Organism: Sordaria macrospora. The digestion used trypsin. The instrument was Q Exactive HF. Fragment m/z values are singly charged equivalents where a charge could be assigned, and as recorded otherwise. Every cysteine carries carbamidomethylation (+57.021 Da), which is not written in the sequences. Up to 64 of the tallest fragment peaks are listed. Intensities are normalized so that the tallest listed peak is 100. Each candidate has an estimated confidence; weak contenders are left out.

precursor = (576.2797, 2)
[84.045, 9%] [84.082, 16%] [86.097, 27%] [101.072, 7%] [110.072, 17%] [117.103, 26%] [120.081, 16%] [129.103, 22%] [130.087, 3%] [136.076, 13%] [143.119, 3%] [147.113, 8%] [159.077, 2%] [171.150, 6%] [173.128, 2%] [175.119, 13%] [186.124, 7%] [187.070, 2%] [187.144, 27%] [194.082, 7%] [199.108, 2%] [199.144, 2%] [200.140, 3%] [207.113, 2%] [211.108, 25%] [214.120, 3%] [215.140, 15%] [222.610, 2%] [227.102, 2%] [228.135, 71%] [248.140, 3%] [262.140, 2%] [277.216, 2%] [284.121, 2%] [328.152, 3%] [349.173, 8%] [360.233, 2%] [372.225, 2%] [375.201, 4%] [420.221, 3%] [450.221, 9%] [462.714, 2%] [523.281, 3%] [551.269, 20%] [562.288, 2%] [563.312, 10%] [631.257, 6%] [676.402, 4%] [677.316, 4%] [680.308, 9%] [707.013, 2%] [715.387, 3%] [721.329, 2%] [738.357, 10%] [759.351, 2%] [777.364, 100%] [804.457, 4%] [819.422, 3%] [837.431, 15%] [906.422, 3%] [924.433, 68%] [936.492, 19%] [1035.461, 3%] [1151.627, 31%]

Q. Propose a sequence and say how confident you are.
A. VQFPETTSDK (good)

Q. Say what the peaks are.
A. {"E-H2O immonium": 84.045, "K-NH3 immonium": 84.082, "Q immonium": 101.072, "F immonium": 120.081, "y1-H2O": 129.103, "y1-NH3": 130.087, "y1": 147.113, "internal PE-CO": 199.108, "a2": 200.140, "b2-NH3": 211.108, "internal PE": 227.102, "b2": 228.135, "y2": 262.140, "internal PET": 328.152, "y3": 349.173, "b3": 375.201, "y4": 450.221, "y5": 551.269, "internal PETTSD": 631.257, "y6": 680.308, "y7-H2O": 759.351, "y7": 777.364, "y8-H2O": 906.422, "y8": 924.433, "y9-NH3": 1035.461}